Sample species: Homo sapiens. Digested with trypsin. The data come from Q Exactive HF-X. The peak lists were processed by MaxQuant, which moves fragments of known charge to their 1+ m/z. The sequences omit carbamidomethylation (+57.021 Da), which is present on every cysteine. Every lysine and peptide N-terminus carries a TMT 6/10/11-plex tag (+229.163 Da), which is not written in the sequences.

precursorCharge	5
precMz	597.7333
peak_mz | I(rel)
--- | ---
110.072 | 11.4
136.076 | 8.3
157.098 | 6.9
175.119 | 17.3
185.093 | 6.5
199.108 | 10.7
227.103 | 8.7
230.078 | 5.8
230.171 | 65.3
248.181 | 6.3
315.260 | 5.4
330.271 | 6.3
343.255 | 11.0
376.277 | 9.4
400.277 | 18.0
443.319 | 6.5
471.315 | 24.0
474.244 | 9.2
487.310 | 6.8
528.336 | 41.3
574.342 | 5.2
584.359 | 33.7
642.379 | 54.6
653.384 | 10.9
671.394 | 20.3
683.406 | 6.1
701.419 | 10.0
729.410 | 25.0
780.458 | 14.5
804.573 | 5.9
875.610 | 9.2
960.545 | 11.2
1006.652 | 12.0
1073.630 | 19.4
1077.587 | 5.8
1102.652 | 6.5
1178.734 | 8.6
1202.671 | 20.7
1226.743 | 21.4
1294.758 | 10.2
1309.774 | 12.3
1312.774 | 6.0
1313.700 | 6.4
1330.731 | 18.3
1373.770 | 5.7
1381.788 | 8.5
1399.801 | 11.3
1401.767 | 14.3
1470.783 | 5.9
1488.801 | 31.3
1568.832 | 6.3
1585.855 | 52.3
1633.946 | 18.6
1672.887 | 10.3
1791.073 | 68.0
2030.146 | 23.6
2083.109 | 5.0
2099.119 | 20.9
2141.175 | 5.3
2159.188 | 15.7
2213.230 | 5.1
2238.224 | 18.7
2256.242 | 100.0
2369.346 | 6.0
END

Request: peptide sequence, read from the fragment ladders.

The precursor at m/z 597.7333 with charge 5+ has a neutral mass of 2983.630 Da.

The y ions, taken from the C-terminus, build up from water plus a proton (19.018):
y1 175.119: +156.101 = R
y? 474.244: +299.125 = an open gap
y? 960.545: +486.301 = a mass that would fit E + K(+229.16)
y? 1073.630: +113.085 = L/I
y? 1202.671: +129.041 = E
y? 1330.731: +128.060 = Q
y? 1401.767: +71.036 = A
y? 1488.801: +87.034 = S
y? 1585.855: +97.054 = P
y? 1672.887: +87.032 = S
y? 2030.146: +357.259 = K(+229.16)
y? 2159.188: +129.042 = E
y? 2256.242: +97.054 = P
Subtracting the last y ion from MH+: 728.40 = an open gap

From a start of one proton (1.007), the b ions read from the N-terminal end:
b1 343.255: +342.248 = L/I with the terminal +229.16
b2 400.277: +57.022 = G
b3 471.315: +71.038 = A
b4 528.336: +57.021 = G
b? 642.379: +114.043 = tentatively N, or G + G
b? 729.410: +87.031 = S
b? 1312.774: +583.364 = an open gap
b? 1399.801: +87.027 = S

Result: LGAG[gap 114.043]SPEKSPSAQEL[gap 486.301][gap 299.125]R, incomplete where a mass is shown. Each L may be isoleucine.

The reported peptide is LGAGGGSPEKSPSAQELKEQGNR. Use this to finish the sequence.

114.043: GG, 114.043 by calculation
486.301: K(tmt)E, 486.300 by calculation
299.125: QGN, 299.123 by calculation
Its calculated mass is 2983.630 Da, and the precursor gives 2983.630.

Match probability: 99%
Fragment ions:
m/z 2256.24: y16+
m/z 230.17: cleaved tag
m/z 642.38: b6+
m/z 1585.86: y12+
m/z 528.34: b4+
m/z 584.36: PEK internal
m/z 1488.80: y11+
m/z 729.41: b7+
m/z 471.32: b3+
m/z 2030.15: y14+
m/z 1202.67: y8+
m/z 671.39: SPEK internal
m/z 1073.63: y7+
m/z 2238.22: y16-H2O+
m/z 1330.73: y9+
m/z 400.28: b2+
m/z 175.12: y1+
m/z 2159.19: y15+
m/z 1401.77: y10+
m/z 1399.80: b11+
m/z 960.55: y6+
m/z 343.26: b1+
m/z 199.11: PE-CO internal
m/z 1672.89: y13+
m/z 1294.76: b10-H2O+
m/z 701.42: a7+
m/z 474.24: y4+
m/z 227.10: PE internal
m/z 1381.79: b11-H2O+
m/z 157.10: SP-CO internal
m/z 487.31: EK internal
m/z 443.32: a3+
m/z 185.09: SP internal
m/z 1313.70: y9-NH3+
m/z 1568.83: y12-NH3+
m/z 1312.77: b10+
m/z 1470.78: y11-H2O+
m/z 315.26: a1+
m/z 2141.18: y15-H2O+
m/z 574.34: EKS internal